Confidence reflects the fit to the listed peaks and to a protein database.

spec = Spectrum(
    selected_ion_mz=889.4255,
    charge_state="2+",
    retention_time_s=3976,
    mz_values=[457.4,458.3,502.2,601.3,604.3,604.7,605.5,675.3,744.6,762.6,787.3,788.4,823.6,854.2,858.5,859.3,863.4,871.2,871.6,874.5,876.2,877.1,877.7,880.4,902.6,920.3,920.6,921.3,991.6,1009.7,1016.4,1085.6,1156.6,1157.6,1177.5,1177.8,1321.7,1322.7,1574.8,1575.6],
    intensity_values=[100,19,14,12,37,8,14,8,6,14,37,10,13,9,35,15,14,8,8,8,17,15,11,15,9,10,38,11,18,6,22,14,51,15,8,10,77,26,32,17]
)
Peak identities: y(5) (457.4), y(6) +F (604.3), y(7) +A (675.3), y(8) +S (762.6), y(9) +T (863.4), y(10) +G (920.6), y(11) +A (991.6), y(13) +DA (1177.8), b(4) (502.2), b(5) +V (601.3), b(7) +DA (787.3), b(8) +A (858.5), b(10) +GT (1016.4), b(13) +SAF (1321.7), b(16) +PGV (1574.8), y(8)-H2O (744.6), y(10)-H2O (902.6), b(11)-H2O (1085.6), b(12)-H2O (1156.6), p-H2O(2+) (880.4), y(5) isotope (458.3), b(7) isotope (788.4), b(8) isotope (859.3), b(13) isotope (1322.7), b(16) isotope (1575.6)
First choice: (pyro)-QNEFVDAAGTSAFPGVGK (high, 99%)
Mods: cyclisation to pyroglutamate on the N-terminus; Monoisotopic mass: 1776.8319 Da; Mass error: +2.6 ppm; Intensity explained: 80%; Bond coverage: 10 of 17; Observed mass: 1776.836 Da; Residues the ladder does not order: Q1-F4, D6-A7, P14-V16, G17-K18

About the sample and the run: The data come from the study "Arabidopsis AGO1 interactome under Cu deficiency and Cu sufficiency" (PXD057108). Organism(s): Arabidopsis thaliana. Recorded for this sample: strain: Col-0; material: seedlings; time: 12 days growth; extract: Strep-Tactin affinity purification of TST-AGO1 complexes. Proteolytic enzyme: trypsin. Instrument: Orbitrap Fusion, CID. Low-resolution MS/MS; allow 0.5 m/z on fragment masses.